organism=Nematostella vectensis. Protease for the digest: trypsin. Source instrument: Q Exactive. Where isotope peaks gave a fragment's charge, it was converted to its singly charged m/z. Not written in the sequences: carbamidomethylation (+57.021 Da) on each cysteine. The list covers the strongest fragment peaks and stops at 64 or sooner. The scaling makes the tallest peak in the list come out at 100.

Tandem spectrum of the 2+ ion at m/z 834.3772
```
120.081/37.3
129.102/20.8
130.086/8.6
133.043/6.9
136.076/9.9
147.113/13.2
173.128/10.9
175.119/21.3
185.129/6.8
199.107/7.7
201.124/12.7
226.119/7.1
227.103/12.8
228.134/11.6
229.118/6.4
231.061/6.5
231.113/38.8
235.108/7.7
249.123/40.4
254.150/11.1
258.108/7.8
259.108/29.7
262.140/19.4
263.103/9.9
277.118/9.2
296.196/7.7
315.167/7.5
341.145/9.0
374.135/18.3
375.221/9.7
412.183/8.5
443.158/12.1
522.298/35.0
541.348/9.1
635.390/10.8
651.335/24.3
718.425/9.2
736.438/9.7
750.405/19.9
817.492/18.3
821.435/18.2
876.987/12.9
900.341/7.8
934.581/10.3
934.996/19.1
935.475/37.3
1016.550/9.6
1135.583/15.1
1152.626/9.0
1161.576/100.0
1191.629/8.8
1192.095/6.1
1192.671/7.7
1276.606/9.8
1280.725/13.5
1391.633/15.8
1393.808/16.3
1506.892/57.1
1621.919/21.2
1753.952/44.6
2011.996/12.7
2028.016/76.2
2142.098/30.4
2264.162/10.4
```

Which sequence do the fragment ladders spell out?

From precursor m/z 834.3772 and charge 2+, the neutral mass comes to 1666.740 Da.

Here is the y series, read from the C-terminus and starting from water plus a proton (19.018):
y1 147.113: +128.095 = K
y2 262.140: +115.027 = D
y3 375.221: +113.081 = L/I
y4 522.298: +147.077 = F
y5 651.335: +129.037 = E
y6 750.405: +99.070 = V
y7 821.435: +71.030 = A
y8 935.475: +114.040 = N
y10 1161.576: +226.101 = maybe E + P; order not shown
y11 1276.606: +115.030 = D
y12 1391.633: +115.027 = D
Final y -> MH+: 276.11 = maybe E + F; order not shown

Together the steps give {276.11}DD{226.101}NAVEFLDK, with each open stretch written as its mass. Any L could be I.

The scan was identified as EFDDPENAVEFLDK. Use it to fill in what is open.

276.11: EF, 276.111 by calculation
226.101: PE, 226.095 by calculation
Peptide mass: 1666.736 Da (calculated).

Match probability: 99%
Explained peaks: [(120.081, "Imm-F"), (129.102, "y1-H2O"), (130.086, "y1-NH3"), (147.113, "y1"), (249.123, "a2"), (259.108, "b2-H2O"), (262.140, "y2"), (277.118, "b2"), (341.145, "int PEN"), (374.135, "b3-H2O"), (375.221, "y3"), (412.183, "int PENA"), (522.298, "y4"), (651.335, "y5"), (750.405, "y6"), (821.435, "y7"), (900.341, "b8-H2O"), (935.475, "y8"), (1161.576, "y10"), (1276.606, "y11"), (1391.633, "y12")]